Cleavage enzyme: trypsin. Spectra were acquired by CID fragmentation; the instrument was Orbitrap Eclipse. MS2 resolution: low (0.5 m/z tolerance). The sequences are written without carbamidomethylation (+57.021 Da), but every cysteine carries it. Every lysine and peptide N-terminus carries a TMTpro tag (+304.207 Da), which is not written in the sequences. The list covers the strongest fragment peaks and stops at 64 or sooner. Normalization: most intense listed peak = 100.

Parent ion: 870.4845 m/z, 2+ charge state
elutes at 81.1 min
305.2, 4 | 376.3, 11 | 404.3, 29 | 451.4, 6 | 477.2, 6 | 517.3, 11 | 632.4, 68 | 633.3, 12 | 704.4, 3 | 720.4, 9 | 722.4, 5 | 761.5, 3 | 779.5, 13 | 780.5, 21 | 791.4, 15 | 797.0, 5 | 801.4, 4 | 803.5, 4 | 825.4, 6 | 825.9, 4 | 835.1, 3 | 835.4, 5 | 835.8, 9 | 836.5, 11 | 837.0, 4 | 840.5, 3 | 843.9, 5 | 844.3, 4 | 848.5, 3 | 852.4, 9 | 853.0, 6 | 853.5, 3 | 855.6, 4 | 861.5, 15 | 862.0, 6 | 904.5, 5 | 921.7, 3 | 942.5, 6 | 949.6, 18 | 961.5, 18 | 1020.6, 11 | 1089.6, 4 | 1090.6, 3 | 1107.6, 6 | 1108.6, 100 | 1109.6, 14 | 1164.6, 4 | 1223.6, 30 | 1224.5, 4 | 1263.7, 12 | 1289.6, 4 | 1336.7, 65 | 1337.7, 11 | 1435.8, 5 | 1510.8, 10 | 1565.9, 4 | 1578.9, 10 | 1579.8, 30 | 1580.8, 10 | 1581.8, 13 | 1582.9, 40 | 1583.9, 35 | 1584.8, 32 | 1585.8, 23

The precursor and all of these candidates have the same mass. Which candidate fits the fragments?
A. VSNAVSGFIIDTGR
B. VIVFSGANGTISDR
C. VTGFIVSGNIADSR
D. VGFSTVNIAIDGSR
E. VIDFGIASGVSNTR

Option E: VIDFGIASGVSNTR. b and y ions matched to peaks: 4 for A, 5 for B, 4 for C, 3 for D and 19 for E.

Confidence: firm
Peak annotations: 376.3 -> a1, 404.3 -> b1, 477.2 -> y4, 517.3 -> b2, 632.4 -> b3, 633.3 -> y6, 720.4 -> y7, 761.5 -> b4-H2O, 779.5 -> b4, 791.4 -> y8, 836.5 -> b5, 861.5 -> precursor-H2O++, 904.5 -> y9, 921.7 -> a6, 949.6 -> b6, 961.5 -> y10, 1020.6 -> b7, 1089.6 -> b8-H2O, 1107.6 -> b8, 1108.6 -> y11, 1109.6 -> y11 iso1, 1164.6 -> b9, 1223.6 -> y12, 1224.5 -> y12 iso1, 1263.7 -> b10, 1336.7 -> y13, 1337.7 -> y13 iso1, 1565.9 -> b13